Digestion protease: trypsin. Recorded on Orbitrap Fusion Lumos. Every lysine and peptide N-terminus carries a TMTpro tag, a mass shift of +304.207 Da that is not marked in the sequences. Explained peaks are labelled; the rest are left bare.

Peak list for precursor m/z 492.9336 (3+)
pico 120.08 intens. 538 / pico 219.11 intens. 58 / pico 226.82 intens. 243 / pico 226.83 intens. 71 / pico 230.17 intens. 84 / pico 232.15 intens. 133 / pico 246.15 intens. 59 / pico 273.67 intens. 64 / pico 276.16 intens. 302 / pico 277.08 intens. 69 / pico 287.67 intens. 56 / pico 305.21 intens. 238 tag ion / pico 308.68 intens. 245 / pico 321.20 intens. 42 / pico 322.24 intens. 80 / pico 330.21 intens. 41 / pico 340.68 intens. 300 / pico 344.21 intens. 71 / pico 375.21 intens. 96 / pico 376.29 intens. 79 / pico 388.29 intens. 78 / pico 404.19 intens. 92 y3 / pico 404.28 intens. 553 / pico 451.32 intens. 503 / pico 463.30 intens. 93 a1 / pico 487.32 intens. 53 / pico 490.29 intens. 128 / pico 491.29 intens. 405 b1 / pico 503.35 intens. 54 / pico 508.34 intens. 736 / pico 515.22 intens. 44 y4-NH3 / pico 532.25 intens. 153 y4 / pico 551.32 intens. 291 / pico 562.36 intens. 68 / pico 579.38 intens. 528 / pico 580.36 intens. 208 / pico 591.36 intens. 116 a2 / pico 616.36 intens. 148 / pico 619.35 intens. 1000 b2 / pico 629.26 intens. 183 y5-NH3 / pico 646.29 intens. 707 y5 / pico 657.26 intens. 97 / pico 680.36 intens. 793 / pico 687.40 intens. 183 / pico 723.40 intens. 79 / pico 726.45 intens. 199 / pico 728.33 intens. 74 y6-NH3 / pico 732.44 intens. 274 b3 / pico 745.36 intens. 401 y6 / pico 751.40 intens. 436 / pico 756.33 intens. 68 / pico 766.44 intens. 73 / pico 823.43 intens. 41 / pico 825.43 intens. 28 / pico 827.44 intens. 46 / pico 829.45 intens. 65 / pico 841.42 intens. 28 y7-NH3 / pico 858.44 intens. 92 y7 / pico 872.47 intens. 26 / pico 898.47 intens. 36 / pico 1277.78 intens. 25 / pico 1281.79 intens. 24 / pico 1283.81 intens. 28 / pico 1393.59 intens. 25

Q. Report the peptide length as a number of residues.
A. Length: 9 residues.

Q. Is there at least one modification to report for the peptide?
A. The answer is no.

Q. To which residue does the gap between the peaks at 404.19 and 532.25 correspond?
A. The gap is 128.06, which matches glutamine (Q), residue mass 128.06.

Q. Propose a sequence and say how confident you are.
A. WQIVNQNDR - very high

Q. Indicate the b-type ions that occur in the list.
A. b1, b2 and b3.

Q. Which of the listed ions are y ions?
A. y3, y4, y5, y6 and y7.

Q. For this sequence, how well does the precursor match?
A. Theoretical m/z 492.9341; mass error -1.1 ppm.

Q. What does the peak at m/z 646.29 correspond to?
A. The signal at m/z 646.29 corresponds to y5, namely the last 5 residues (NQNDR), charge 1+.